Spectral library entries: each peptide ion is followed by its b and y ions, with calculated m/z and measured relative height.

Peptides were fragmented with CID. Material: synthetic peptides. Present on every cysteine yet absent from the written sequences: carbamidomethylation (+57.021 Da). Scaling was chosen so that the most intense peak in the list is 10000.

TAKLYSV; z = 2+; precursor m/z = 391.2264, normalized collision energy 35
118.086|948 <y1>
173.092|3320 <b2>
205.118|3003 <y2>
289.171|31 <b5++>
301.187|353 <b3>
305.184|10 <y5++>
332.687|934 <b6++>
340.703|108 <y6++>
368.182|2095 <y3>
414.271|665 <b4>
481.266|352 <y4>
577.334|3677 <b5>
609.361|10000 <y5>
664.366|5508 <b6>
680.398|910 <y6>

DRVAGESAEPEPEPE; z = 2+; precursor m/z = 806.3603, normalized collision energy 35
245.113|2708 <y2>
272.135|75 <b2>
371.204|135 <b3>
374.156|44 <y3>
442.241|327 <b4>
458.212|8 <b9++>
471.209|2869 <y4>
499.262|99 <b5>
506.738|6 <b10++>
571.260|40 <b11++>
600.251|113 <y5>
619.786|52 <b12++>
628.305|1772 <b6>
684.307|789 <b13++>
697.304|7783 <y6>
715.337|342 <b7>
732.834|335 <b14++>
748.847|61 <y14++>
786.374|1571 <b8>
826.346|831 <y7>
897.384|372 <y8>
915.417|10000 <b9>
984.416|1375 <y9>
1012.469|237 <b10>
1113.458|97 <y10>
1141.512|7388 <b11>
1170.480|427 <y11>
1238.565|153 <b12>
1241.517|237 <y12>
1340.585|130 <y13>
1367.607|8135 <b13>

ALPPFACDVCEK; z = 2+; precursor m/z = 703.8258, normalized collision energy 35
276.155|10 <y2>
282.181|12 <b3>
379.234|4 <b4>
436.186|22 <y3>
441.178|1 <y7++>
514.712|7 <y8++>
526.302|17 <b5>
535.254|43 <y4>
563.239|8 <y9++>
597.340|33 <b6>
611.765|10000 <y10++>
650.281|30 <y5>
668.307|33 <y11++>
757.370|15 <b7>
810.312|42 <y6>
872.397|31 <b8>
881.349|22 <y7>
971.466|28 <b9>
1028.418|14 <y8>
1125.470|135 <y9>
1131.496|3 <b10>
1222.523|154 <y10>
1260.539|13 <b11>

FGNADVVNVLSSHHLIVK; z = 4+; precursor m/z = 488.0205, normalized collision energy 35
147.113|42 <y1>
180.136|2 <y3++>
205.097|328 <b2>
236.678|11 <y4++>
246.181|124 <y2>
249.494|9 <y6+++>
278.505|9 <y7+++>
305.208|53 <y5++>
307.515|54 <y8+++>
319.140|183 <b3>
345.210|521 <y9+++>
359.265|127 <y3>
373.737|291 <y6++>
390.177|294 <b4>
416.247|2421 <y11+++>
417.253|1021 <y7++>
460.769|2886 <y8++>
472.349|150 <y4>
482.293|1 <y13+++>
493.244|60 <b14+++>
505.204|1476 <b5>
517.311|6245 <y9++>
520.635|368 <y14+++>
566.846|1721 <y10++>
601.656|1757 <b17+++>
604.273|4553 <b6>
609.408|153 <y5>
623.867|10000 <y11++>
673.401|3481 <y12++>
703.341|623 <b7>
722.935|704 <y13++>
739.363|35 <b14++>
746.467|54 <y6>
780.449|965 <y14++>
795.905|6 <b15++>
815.967|370 <y15++>
817.384|1801 <b8>
833.499|59 <y7>
872.989|5 <y16++>
901.500|17 <y17++>
916.452|389 <b9>
920.531|127 <y8>
1029.536|8 <b10>
1033.615|67 <y9>
1132.684|1 <y10>
1246.727|1 <y11>

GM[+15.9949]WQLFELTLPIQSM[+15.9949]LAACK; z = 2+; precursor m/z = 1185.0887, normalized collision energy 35
378.181|109 <y3>
391.143|23 <b3>
449.218|92 <y4>
519.202|68 <b4>
562.302|74 <y5>
567.786|94 <y10++>
624.328|9 <y11++>
632.286|221 <b5>
674.852|9 <y12++>
709.337|79 <y6>
731.394|13 <y13++>
779.354|239 <b6>
796.369|331 <y7>
869.449|23 <y15++>
908.397|386 <b7>
924.428|374 <y8>
1021.481|842 <b8>
1037.512|92 <y9>
1083.060|10 <y18++>
1122.529|998 <b9>
1134.565|10000 <y10>
1156.578|71 <y19++>
1235.613|1593 <b10>
1247.649|1886 <y11>
1332.666|45 <b11>
1348.696|1857 <y12>
1445.750|108 <b12>
1461.780|858 <y13>
1573.808|131 <b13>
1590.823|544 <y14>
1660.840|12 <b14>
1737.891|368 <y15>
1807.876|17 <b15>
1850.975|135 <y16>
1920.960|33 <b16>
1979.034|8 <y17>
1991.997|79 <b17>

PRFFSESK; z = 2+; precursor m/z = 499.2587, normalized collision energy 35
147.113|197 <y1>
234.145|4692 <y2>
254.161|438 <b2>
274.653|12 <b4++>
299.148|4 <y5++>
318.169|41 <b5++>
363.187|114 <y3>
382.690|92 <b6++>
401.230|94 <b3>
426.206|252 <b7++>
450.219|422 <y4>
548.298|569 <b4>
597.288|122 <y5>
635.330|508 <b5>
744.356|567 <y6>
764.373|10000 <b6>
851.405|1342 <b7>
900.457|24 <y7>

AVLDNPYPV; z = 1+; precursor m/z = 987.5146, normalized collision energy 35
284.197|42 <b3>
378.202|170 <y3>
399.224|79 <b4>
475.255|2952 <y4>
513.267|1094 <b5>
589.298|850 <y5>
610.320|555 <b6>
704.325|344 <y6>
773.383|10000 <b7>
817.409|1102 <y7>
870.436|724 <b8>
916.477|12 <y8>

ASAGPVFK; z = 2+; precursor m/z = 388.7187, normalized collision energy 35
147.113|206 <y1>
159.076|2666 <b2>
230.114|169 <b3>
245.655|114 <y4++>
274.166|18 <y5++>
287.135|406 <b4>
294.181|391 <y2>
309.684|712 <y6++>
353.200|1462 <y7++>
384.188|2 <b5>
393.250|7 <y3>
483.256|222 <b6>
490.302|839 <y4>
547.324|3132 <y5>
618.361|10000 <y6>
630.325|288 <b7>
705.393|691 <y7>

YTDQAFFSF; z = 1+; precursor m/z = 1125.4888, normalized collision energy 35
380.145|377 <b3>
400.187|136 <y3>
508.204|749 <b4>
547.255|292 <y4>
579.241|1924 <b5>
618.292|289 <y5>
726.309|5117 <b6>
746.351|483 <y6>
861.378|332 <y7>
873.378|10000 <b7>
960.410|6553 <b8>
962.425|79 <y8>

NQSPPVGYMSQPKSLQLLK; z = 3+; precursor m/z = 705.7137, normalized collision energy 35
243.109|977 <b2>
251.173|23 <y4++>
260.197|27 <y2>
330.141|479 <b3>
351.231|9 <y6++>
373.281|13 <y3>
415.279|6 <y7++>
427.194|23 <b4>
463.805|94 <y8++>
501.340|17 <y4>
524.246|46 <b5>
527.835|33 <y9++>
571.351|56 <y10++>
614.424|72 <y5>
623.315|99 <b6>
636.871|157 <y11++>
680.336|59 <b7>
701.456|13 <y6>
718.403|74 <y12++>
746.913|462 <y13++>
751.359|20 <b14++>
796.447|85 <y14++>
807.901|42 <b15++>
829.551|102 <y7>
843.400|24 <b8>
844.974|478 <y15++>
871.930|67 <b16++>
893.500|9619 <y16++>
926.603|40 <y8>
928.472|846 <b17++>
937.016|10000 <y17++>
974.440|122 <b9>
985.014|32 <b18++>
1054.662|9 <y9>
1061.472|6 <b10>
1141.694|12 <y10>
1189.531|10 <b11>
1435.798|4 <y12>
1591.888|5 <y14>

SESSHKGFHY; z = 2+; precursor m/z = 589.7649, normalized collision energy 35
182.081|44 <y1>
217.082|780 <b2>
304.114|728 <b3>
319.140|1059 <y2>
326.166|3 <y5++>
357.164|2 <b7++>
391.146|1691 <b4>
394.696|558 <y6++>
438.212|523 <y7++>
466.208|180 <y3>
481.728|5703 <y8++>
499.228|10000 <b9++>
523.230|1588 <y4>
528.205|842 <b5>
546.249|283 <y9++>
651.325|1239 <y5>
656.300|1143 <b6>
713.321|277 <b7>
788.384|988 <y6>
860.390|1191 <b8>
875.416|536 <y7>
962.448|1014 <y8>
997.449|201 <b9>
1091.490|3 <y9>

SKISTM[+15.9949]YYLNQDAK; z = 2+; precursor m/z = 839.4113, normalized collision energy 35
329.218|2610 <b3>
333.177|1061 <y3>
414.202|15 <b7++>
416.250|1219 <b4>
426.217|197 <y7++>
461.235|900 <y4>
495.734|15 <b8++>
517.298|857 <b5>
552.276|63 <b9++>
575.278|5605 <y5>
581.266|83 <y9++>
609.297|546 <b10++>
664.333|1395 <b6>
673.326|182 <b11++>
675.306|214 <y11++>
688.362|4561 <y6>
730.840|454 <b12++>
731.848|980 <y12++>
766.359|384 <b13++>
795.895|1243 <y13++>
827.397|1838 <b7>
851.426|4849 <y7>
990.460|2529 <b8>
1014.489|6689 <y8>
1103.544|3347 <b9>
1161.525|3093 <y9>
1217.587|1108 <b10>
1262.572|2756 <y10>
1345.646|1011 <b11>
1349.604|10000 <y11>
1460.673|5879 <b12>
1462.688|4299 <y12>
1531.710|1403 <b13>

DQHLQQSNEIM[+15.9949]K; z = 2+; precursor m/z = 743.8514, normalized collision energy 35
244.093|189 <b2>
294.148|659 <y2>
369.179|116 <y6++>
381.152|2262 <b3>
407.232|1094 <y3>
433.208|74 <y7++>
476.218|430 <b8++>
494.236|2294 <b4>
536.275|622 <y4>
540.739|143 <b9++>
597.281|654 <b10++>
622.294|10000 <b5>
622.309|10000 <y10++>
650.318|861 <y5>
670.799|1039 <b11++>
686.338|4307 <y11++>
737.350|940 <y6>
750.353|424 <b6>
837.385|745 <b7>
865.408|1970 <y7>
951.428|577 <b8>
993.467|3152 <y8>
1080.470|1544 <b9>
1106.551|1989 <y9>
1193.555|1687 <b10>
1243.610|301 <y10>
1340.590|627 <b11>